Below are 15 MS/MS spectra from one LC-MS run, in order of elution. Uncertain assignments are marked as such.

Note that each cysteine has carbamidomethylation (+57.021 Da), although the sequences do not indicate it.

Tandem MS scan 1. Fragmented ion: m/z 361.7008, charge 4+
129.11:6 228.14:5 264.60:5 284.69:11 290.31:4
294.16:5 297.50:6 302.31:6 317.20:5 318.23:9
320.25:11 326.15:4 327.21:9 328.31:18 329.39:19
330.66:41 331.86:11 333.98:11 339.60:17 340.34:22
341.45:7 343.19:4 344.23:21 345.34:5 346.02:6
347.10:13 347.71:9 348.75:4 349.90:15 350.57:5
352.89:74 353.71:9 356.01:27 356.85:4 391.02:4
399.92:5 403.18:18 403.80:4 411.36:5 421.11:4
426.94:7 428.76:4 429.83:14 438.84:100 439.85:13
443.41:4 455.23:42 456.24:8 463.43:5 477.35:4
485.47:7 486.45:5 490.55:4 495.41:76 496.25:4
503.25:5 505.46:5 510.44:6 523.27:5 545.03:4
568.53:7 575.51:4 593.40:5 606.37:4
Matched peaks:
- 403.18: y6++
- 438.84: y7++
- 495.41: y8++
- 330.66: y8+++
- 356.01: b3
- 455.23: b4
- 284.69: b5++
- 320.25: b6++
- 356.85: b3 13C
- 456.24: b4 13C
Best match: [+43.0058]-RGVVIAYDSRHK
Probability: 75%

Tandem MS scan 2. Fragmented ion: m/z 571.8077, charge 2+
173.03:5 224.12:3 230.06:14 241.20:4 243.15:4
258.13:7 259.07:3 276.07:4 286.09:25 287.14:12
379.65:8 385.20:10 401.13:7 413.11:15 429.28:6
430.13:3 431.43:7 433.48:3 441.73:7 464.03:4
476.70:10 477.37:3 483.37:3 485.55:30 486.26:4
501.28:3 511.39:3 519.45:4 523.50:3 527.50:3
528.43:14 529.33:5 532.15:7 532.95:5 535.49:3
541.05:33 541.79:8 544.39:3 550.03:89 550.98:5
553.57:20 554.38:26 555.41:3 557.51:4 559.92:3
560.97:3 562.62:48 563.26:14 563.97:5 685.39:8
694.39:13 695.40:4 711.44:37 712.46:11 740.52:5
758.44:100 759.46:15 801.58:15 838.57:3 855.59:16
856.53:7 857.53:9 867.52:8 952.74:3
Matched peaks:
- 276.07: y2
- 758.44: y7
- 857.53: y8
- 429.28: y8++
- 173.03: b1
- 286.09: b2
- 385.20: b3
- 867.52: b8
- 740.52: y7-H2O
- 562.62: p-H2O++
- 759.46: y7 13C
Best match: [+43.0058]-EIVPGKAEEK
Probability: 85%

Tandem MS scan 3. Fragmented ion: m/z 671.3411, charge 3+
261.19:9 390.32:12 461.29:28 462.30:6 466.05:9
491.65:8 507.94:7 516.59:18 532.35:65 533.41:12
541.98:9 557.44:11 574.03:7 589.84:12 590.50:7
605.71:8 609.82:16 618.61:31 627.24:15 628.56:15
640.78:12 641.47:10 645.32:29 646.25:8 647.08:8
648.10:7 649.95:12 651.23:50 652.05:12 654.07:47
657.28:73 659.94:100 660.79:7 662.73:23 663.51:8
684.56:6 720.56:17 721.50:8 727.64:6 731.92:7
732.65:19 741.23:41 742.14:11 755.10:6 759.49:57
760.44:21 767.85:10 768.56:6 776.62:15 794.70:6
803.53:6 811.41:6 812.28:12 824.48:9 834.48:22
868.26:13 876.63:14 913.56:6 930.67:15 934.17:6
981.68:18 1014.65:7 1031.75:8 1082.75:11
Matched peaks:
- 261.19: y3
- 390.32: y4
- 461.29: y5
- 532.35: y6
- 645.32: y7
- 759.49: y8
- 930.67: y9
- 466.05: y9++
- 1031.75: y10
- 516.59: y10++
- 589.84: y11++
- 557.44: b5
- 720.56: b6
- 834.48: b7
- 981.68: b8
- 1082.75: b9
- 684.56: b11++
- 741.23: b12++
- 776.62: b13++
- 812.28: b14++
- 876.63: b15++
- 913.56: y9-NH3
- 1014.65: y10-NH3
- 755.10: y14-H2O++
- 618.61: b10-H2O++
- 731.92: b12-H2O++
- 541.98: b9++ or b14+++
- 462.30: y5 13C
- 533.41: y6 13C
- 646.25: y7 13C
- 721.50: b6 13C
- 760.44: y8 13C
Best match: KVEEAYNFTK[+43.0058]NLAAEGGK
Probability: 90%

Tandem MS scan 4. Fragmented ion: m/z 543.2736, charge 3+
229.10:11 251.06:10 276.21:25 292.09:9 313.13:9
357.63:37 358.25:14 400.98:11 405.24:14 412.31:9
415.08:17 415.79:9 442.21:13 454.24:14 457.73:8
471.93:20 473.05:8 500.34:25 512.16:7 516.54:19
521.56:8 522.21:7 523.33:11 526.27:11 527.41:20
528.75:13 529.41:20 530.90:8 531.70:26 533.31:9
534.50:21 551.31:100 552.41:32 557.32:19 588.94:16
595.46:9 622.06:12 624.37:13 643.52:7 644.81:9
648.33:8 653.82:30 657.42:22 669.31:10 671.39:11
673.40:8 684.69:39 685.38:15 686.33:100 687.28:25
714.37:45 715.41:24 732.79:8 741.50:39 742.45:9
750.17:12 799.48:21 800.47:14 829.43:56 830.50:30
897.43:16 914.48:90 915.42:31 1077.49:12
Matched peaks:
- 454.24: y4
- 551.31: y5
- 276.21: y5++
- 714.37: y6
- 357.63: y6++
- 829.43: y7
- 415.08: y7++
- 471.93: y8++
- 313.13: b2
- 442.21: b3
- 557.32: b4
- 686.33: b5
- 799.48: b6
- 914.48: b7
- 457.73: b7++
- 1077.49: b8
- 684.69: b11++
- 741.50: b12++
- 533.31: y5-H2O
- 669.31: b5-NH3
- 552.41: y5 13C
- 687.28: b5 13C
- 715.41: y6 13C
- 800.47: b6 13C
- 830.50: y7 13C
- 915.42: b7 13C
Best match: [+43.0058]-RIEDELDYPGHIK
Probability: 80%

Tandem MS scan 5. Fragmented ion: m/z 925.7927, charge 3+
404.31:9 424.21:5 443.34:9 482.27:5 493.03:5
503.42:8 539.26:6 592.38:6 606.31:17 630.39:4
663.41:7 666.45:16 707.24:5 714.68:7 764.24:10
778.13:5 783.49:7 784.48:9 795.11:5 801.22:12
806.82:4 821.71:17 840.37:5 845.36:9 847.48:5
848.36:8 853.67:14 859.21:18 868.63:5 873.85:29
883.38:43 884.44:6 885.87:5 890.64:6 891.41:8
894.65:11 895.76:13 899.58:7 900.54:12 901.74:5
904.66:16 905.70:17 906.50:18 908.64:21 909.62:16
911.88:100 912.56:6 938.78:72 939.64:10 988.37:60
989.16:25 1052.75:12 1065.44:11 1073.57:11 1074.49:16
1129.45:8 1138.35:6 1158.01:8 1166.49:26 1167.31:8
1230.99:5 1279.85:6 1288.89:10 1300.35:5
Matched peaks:
- 714.68: y14++
- 764.24: y15++
- 821.71: y16++
- 938.78: y18++
- 988.37: y19++
- 1166.49: y22++
- 801.22: b7
- 900.54: b8
- 783.49: b7-H2O
- 784.48: b7-NH3
- 883.38: b8-NH3
- 859.21: y24+++ or b16-NH3++
- 1073.57: y20++ or b20++
- 884.44: b8-NH3 13C
Best match: SLDEGQK[+43.0058]VSFDVEQGARGAQAANVQK
Probability: 30%
Other possibilities: [+43.0058]-SLDEGQKVSFDVEQGARGAQAANVQK - 5%
The peaks do not settle the modification site.

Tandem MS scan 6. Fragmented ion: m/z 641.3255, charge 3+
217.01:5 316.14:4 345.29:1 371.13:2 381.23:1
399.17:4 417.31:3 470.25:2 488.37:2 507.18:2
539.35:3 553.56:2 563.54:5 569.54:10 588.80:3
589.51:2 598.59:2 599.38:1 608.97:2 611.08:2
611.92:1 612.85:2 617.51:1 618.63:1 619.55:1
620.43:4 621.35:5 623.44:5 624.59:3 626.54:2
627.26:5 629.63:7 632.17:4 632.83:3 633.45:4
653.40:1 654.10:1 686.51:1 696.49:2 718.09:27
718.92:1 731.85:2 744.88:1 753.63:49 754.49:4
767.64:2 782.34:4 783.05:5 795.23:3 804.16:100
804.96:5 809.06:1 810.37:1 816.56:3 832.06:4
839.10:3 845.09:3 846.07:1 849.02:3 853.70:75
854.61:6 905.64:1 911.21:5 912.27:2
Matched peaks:
- 588.80: y10++
- 718.09: y12++
- 753.63: y13++
- 804.16: y14++
- 853.70: y15++
- 569.54: y15+++
- 911.21: y16++
- 217.01: b2
- 316.14: b3
- 417.31: b4
- 488.37: b5
- 399.17: b4-H2O
- 470.25: b5-H2O
Best match: TDVTAEEVNEAFK[+43.0058]RAAK
Probability: 75%

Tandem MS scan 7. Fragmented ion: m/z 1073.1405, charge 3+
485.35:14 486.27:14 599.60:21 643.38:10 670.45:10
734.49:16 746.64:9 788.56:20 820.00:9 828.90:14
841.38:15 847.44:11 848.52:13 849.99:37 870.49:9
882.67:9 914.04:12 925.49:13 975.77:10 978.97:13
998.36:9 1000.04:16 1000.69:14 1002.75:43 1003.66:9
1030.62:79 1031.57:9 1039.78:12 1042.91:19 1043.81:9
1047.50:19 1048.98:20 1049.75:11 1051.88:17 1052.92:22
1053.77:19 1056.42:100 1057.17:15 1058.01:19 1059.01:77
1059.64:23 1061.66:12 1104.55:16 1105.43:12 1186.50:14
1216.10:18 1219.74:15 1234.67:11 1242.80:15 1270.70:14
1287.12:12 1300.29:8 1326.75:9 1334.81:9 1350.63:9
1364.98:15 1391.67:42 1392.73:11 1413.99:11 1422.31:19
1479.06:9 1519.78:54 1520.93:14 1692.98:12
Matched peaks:
- 734.49: y6
- 847.44: y7
- 975.77: y8
- 1104.55: y9
- 1219.74: y10
- 1334.81: y11
- 1391.67: y12
- 1519.78: y14
- 788.56: b7
- 925.49: b8
- 849.99: b16++
- 914.04: b18++
- 1000.04: b20++
- 1242.80: b24++
- 1364.98: b26++
- 1422.31: b27++
- 1479.06: b28++
- 1059.01: y20-H2O++
- 486.27: b4-H2O
- 643.38: b6-NH3
- 1105.43: y9 13C
- 1392.73: y12 13C
- 1520.93: y14 13C
Best match: [+43.0058]-SRCGGVQHTGDNLTGDGAGDDEQIMIDLDK
Probability: 30%

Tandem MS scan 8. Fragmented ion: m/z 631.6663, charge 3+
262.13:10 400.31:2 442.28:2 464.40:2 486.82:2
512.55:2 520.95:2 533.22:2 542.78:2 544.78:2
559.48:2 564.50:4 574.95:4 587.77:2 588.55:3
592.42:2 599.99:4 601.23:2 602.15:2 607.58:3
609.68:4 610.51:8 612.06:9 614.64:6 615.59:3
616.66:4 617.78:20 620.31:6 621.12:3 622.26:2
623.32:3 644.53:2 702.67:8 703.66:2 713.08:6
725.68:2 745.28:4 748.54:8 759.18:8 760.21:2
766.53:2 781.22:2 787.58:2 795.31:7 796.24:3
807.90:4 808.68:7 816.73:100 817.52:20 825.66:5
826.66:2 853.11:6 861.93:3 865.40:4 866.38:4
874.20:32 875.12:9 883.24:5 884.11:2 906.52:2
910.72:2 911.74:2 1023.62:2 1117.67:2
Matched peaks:
- 262.13: y2
- 766.53: y6
- 825.66: y14++
- 464.40: b8++
- 564.50: b10++
- 702.67: b12++
- 759.18: b13++
- 816.73: b14++
- 874.20: b15++
- 617.78: y11-NH3++
Best match: [+43.0058]-SIRSRVANISEFLDDK
Probability: 80%

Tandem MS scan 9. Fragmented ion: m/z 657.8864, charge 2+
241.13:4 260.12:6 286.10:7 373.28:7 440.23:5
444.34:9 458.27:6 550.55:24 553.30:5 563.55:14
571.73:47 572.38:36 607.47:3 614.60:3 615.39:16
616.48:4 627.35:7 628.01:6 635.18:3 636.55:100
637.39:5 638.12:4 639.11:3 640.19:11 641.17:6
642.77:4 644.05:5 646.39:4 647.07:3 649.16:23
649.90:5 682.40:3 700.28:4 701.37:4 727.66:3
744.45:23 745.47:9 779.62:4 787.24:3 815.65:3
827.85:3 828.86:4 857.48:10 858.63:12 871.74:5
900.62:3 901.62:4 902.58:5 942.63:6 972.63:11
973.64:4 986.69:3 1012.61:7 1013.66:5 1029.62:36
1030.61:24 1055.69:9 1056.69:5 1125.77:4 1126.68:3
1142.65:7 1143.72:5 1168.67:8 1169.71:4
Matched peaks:
- 260.12: y2
- 373.28: y3
- 444.34: y4
- 615.39: y5
- 744.45: y6
- 857.48: y7
- 972.63: y8
- 1029.62: y9
- 1142.65: y10
- 571.73: y10++
- 607.47: y11++
- 286.10: b3
- 458.27: b5
- 700.28: b7
- 942.63: b9
- 1055.69: b10
- 1168.67: b11
- 1012.61: y9-NH3
- 440.23: b5-H2O
- 553.30: b6-H2O
- 682.40: b7-H2O
- 649.16: p-H2O++
- 616.48: y5 13C
- 745.47: y6 13C
- 973.64: y8 13C
- 1013.66: y9-NH3 13C
- 1030.61: y9 13C
- 1056.69: b10 13C
- 1143.72: y10 13C
- 1169.71: b11 13C
Best match: TAIGDIEK[+43.0058]AILK
Probability: 90%

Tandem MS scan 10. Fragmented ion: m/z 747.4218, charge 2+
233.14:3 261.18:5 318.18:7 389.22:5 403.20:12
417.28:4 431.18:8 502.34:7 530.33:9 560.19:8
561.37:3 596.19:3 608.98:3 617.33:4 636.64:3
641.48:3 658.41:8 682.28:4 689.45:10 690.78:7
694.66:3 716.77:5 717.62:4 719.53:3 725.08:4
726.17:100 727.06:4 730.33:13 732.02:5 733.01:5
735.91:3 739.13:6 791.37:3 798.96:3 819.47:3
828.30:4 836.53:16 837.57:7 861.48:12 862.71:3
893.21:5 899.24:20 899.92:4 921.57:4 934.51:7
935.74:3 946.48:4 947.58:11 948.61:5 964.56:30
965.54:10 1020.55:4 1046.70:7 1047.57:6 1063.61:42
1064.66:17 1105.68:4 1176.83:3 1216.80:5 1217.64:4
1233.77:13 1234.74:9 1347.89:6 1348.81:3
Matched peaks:
- 389.22: y3
- 689.45: y5
- 836.53: y6
- 964.56: y7
- 1063.61: y8
- 1176.83: y9
- 1233.77: y10
- 617.33: y10++
- 261.18: b2
- 318.18: b3
- 431.18: b4
- 530.33: b5
- 658.41: b6
- 934.51: b8
- 1105.68: b9
- 1347.89: b11
- 819.47: y6-NH3
- 946.48: y7-H2O
- 947.58: y7-NH3
- 641.48: b6-NH3
- 233.14: a2
- 403.20: a4
- 502.34: a5
- 837.57: y6 13C
- 948.61: y7-NH3 13C
- 965.54: y7 13C
- 1064.66: y8 13C
- 1348.81: b11 13C
Best match: LFGIVQFEK[+43.0058]ELK
Probability: 90%

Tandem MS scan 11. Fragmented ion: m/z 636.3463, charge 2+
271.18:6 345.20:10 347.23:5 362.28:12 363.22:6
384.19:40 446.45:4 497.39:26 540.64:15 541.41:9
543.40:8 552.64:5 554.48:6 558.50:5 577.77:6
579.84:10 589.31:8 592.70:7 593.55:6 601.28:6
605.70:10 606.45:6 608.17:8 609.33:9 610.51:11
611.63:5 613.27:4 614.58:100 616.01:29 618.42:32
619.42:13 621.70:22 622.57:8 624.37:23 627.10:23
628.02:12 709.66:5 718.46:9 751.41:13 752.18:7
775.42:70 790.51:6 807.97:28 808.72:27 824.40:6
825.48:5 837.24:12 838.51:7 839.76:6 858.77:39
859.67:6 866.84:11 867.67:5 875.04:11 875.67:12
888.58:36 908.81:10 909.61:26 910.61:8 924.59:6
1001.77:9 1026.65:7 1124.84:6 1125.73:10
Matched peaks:
- 589.31: y5
- 718.46: y6
- 775.42: y7
- 888.58: y8
- 1001.77: y9
- 558.50: y10++
- 271.18: b2
- 384.19: b3
- 497.39: b4
- 554.48: b5
- 1026.65: b9
- 1125.73: b10
Best match: [+43.0058]-LNIIGEDDIVK
Probability: 85%

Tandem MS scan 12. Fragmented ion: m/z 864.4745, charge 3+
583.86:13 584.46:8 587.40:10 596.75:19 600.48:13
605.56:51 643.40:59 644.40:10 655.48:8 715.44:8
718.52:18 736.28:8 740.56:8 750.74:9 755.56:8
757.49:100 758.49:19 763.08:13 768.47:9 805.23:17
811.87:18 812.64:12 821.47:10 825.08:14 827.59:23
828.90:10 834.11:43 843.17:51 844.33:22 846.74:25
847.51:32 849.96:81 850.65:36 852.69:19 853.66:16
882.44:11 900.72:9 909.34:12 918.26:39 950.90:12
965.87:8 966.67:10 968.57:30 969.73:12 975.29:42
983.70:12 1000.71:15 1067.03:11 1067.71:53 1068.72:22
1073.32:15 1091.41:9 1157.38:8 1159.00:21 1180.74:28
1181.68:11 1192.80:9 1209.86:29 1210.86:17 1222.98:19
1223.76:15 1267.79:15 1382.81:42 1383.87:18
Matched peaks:
- 643.40: y5
- 757.49: y6
- 983.70: y8
- 1209.86: y10
- 763.08: y13++
- 968.57: b9
- 1067.71: b10
- 1180.74: b11
- 1267.79: b12
- 1382.81: b13
- 805.23: b15++
- 918.26: b17++
- 975.29: b18++
- 1159.00: b21++
- 587.40: b6-H2O
- 605.56: y10++ or b6
- 740.56: b14++ or y6-NH3
- 1073.32: y19++ or b20++
- 644.40: y5 13C
- 758.49: y6 13C
- 969.73: b9 13C
- 1068.72: b10 13C
- 1181.68: b11 13C
- 1210.86: y10 13C
- 1383.87: b13 13C
Best match: ADIFSAHLLVLSDPELLNPVK[+43.0058]EK
Probability: 90%

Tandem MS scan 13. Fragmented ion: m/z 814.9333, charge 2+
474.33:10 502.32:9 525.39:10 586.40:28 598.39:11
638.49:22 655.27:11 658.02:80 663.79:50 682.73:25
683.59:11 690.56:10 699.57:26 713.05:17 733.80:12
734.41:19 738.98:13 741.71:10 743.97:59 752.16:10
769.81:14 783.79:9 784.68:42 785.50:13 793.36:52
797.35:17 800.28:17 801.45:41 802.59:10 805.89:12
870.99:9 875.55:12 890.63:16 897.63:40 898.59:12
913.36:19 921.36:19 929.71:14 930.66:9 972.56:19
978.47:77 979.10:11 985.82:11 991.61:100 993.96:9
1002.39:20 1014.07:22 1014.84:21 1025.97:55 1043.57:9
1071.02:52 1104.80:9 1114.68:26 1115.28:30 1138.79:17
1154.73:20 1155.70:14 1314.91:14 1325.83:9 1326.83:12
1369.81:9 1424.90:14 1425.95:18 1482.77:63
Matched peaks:
- 502.32: y4
- 890.63: y7
- 991.61: y8
- 1104.80: y9
- 1314.91: y11
- 658.02: y11++
- 743.97: y13++
- 525.39: b5
- 638.49: b6
- 1369.81: b12
- 1482.77: b13
- 598.39: y5-NH3
- 805.89: p-H2O++
Best match: [+43.0058]-VGDPLITCDLELIK
Probability: 85%

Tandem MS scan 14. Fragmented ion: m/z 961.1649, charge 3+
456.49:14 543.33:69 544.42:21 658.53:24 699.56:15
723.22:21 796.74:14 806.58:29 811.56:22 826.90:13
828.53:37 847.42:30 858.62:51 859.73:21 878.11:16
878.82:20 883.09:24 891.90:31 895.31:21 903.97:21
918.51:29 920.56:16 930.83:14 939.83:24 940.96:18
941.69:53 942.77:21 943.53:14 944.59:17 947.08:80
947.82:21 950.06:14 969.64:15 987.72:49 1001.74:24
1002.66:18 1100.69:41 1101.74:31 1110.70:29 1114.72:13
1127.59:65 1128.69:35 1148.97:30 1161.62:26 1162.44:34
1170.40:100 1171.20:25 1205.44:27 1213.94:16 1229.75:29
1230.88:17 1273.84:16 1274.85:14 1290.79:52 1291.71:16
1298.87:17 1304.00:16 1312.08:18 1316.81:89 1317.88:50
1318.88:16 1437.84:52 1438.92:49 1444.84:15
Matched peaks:
- 456.49: y4
- 543.33: y5
- 658.53: y6
- 858.62: y8
- 987.72: y9
- 1100.69: y10
- 1229.75: y11
- 1316.81: y12
- 1444.84: y13
- 723.22: y13++
- 796.74: y14++
- 878.11: y15++
- 1148.97: y20++
- 847.42: y22+++
- 699.56: b6
- 828.53: b7
- 941.69: b8
- 1127.59: b10
- 1290.79: b11
- 1437.84: b12
- 826.90: b14++
- 891.90: b15++
- 1170.40: b20++
- 1213.94: b21++
- 1312.08: b23++
- 969.64: y9-H2O
- 811.56: b7-NH3
- 1110.70: b10-NH3
- 544.42: y5 13C
- 859.73: y8 13C
- 1101.74: y10 13C
- 1128.69: b10 13C
- 1230.88: y11 13C
- 1291.71: b11 13C
- 1317.88: y12 13C
- 1438.92: b12 13C
Best match: [+43.0058]-LADRSLELGEYFKSELESIDSPVIK
Probability: 50%

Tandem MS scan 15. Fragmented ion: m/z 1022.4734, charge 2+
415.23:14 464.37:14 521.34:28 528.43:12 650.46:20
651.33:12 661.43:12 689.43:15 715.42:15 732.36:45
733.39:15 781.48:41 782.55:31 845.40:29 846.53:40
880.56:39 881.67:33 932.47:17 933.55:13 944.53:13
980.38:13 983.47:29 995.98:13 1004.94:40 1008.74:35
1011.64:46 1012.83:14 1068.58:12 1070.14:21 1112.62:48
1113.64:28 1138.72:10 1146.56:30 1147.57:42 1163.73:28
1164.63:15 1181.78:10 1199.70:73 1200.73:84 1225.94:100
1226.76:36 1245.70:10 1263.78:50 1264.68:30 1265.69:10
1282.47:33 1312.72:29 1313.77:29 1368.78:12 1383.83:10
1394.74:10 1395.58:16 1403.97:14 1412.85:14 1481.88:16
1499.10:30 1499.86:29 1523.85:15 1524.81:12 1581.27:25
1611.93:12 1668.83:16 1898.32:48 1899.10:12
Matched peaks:
- 464.37: y4
- 521.34: y5
- 650.46: y6
- 781.48: y7
- 880.56: y8
- 1011.64: y9
- 1112.62: y10
- 1199.70: y11
- 1312.72: y12
- 1383.83: y13
- 1611.93: y15
- 661.43: b6
- 732.36: b7
- 845.40: b8
- 932.47: b9
- 1263.78: b12
- 1394.74: b13
- 1523.85: b14
- 1481.88: y14-NH3
- 415.23: b4-H2O
- 528.43: b5-H2O
- 715.42: b7-NH3
- 1146.56: b11-H2O
- 1147.57: b11-NH3
- 1245.70: b12-H2O
- 733.39: b7 13C
- 933.55: b9 13C
- 1012.83: y9 13C
- 1113.64: y10 13C
- 1264.68: b12 13C
- 1313.77: y12 13C
- 1524.81: b14 13C
Best match: [+43.0058]-NSSTIDALSTMVMEGSMVK
Probability: 85%

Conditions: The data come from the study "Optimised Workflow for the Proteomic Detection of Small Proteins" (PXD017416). The sample material stems from Bacillus subtilis subsp. subtilis str. 168. Conditions of this sample: strain: 168 trp+; material: cells; extract: Lys-C digest; method: LTQ Orbitrap Elite, CID. Note that fragmentation was by CID. MS2 resolution: low (0.5 m/z tolerance).